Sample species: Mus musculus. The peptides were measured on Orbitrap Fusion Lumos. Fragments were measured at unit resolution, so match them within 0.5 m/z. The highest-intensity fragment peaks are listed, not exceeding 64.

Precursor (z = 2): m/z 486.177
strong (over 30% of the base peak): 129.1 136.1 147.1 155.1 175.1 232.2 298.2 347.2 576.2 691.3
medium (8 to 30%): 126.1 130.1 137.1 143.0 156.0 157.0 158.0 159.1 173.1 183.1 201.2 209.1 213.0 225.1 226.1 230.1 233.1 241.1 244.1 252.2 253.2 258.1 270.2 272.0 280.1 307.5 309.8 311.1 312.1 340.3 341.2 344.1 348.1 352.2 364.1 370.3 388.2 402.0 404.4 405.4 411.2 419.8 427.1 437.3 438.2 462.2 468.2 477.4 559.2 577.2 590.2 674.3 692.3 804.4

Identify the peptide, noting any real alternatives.
S[+79.9663]LDNDDGR
Probability correct: 0.99
Other contenders: none

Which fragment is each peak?
175.1 y1, 232.2 y2, 347.2 y3, 462.2 y4, 576.2 y5, 691.3 y6, 804.4 y7, 559.2 y5-NH3, 183.1 b2-H3PO4, 298.2 b3-H3PO4, 437.3 precursor-H3PO4++, 477.4 precursor-H2O++, 577.2 y5 M+1, 692.3 y6 M+1

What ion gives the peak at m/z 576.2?
The peak at m/z 576.2 comes from y5, that is, the last 5 residues (NDDGR), charge 1+.

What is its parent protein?
Synaptotagmin-9 (Syt9, Q9R0N9), residues 207 to 214.